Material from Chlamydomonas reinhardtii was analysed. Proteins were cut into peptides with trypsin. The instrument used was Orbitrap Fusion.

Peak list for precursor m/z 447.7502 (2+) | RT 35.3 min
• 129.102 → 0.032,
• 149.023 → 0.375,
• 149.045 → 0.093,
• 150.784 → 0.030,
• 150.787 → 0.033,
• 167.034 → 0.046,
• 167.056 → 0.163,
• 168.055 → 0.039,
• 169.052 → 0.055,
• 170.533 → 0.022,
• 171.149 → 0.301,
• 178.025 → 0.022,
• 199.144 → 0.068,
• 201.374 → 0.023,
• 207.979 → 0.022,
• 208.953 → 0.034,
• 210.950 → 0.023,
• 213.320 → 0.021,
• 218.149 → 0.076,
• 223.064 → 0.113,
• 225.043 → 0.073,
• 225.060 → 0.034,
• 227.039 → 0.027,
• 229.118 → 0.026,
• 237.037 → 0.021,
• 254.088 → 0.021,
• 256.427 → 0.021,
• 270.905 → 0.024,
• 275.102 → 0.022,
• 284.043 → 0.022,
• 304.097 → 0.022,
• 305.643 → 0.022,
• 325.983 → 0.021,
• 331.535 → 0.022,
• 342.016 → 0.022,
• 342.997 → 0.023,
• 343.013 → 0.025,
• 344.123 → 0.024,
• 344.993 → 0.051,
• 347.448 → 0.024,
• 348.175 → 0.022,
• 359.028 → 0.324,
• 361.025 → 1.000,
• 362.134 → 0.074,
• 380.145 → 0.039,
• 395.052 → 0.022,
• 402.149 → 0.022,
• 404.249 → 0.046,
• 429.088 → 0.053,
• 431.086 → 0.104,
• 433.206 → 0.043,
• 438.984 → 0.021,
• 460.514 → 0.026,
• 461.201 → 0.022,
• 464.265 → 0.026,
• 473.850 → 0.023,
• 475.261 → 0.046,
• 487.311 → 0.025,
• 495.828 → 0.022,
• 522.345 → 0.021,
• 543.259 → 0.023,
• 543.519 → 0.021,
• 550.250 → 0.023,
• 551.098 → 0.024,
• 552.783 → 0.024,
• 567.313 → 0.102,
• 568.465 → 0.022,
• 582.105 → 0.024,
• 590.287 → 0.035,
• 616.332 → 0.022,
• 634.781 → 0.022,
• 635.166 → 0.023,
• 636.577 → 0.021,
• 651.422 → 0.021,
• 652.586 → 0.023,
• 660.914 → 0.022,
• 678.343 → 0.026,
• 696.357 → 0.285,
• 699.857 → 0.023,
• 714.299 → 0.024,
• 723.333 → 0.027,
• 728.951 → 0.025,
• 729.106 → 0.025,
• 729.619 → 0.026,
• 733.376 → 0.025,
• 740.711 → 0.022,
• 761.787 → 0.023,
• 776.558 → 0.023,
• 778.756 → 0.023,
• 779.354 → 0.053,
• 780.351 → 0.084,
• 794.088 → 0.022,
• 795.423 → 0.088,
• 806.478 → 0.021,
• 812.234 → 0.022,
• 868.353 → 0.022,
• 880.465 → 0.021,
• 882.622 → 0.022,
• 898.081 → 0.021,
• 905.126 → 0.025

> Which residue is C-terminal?
K, that is, lysine.

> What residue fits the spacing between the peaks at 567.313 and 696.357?
The observed gap, 129.044, agrees with the residue mass of glutamate (E), 129.043.

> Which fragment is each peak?
  129.102 y1-H2O
  171.149 a2
  199.144 b2
  218.149 y2
  404.249 y4
  567.313 y5
  678.343 y6-H2O
  696.357 y6
  795.423 y7

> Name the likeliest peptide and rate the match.
VVEYSVAK
Certainty: 99%

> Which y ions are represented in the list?
y2, y4, y5, y6 and y7.

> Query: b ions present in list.
b2.

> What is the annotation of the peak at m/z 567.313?
The peak at m/z 567.313 is y5: the last 5 residues (YSVAK), charge 1+.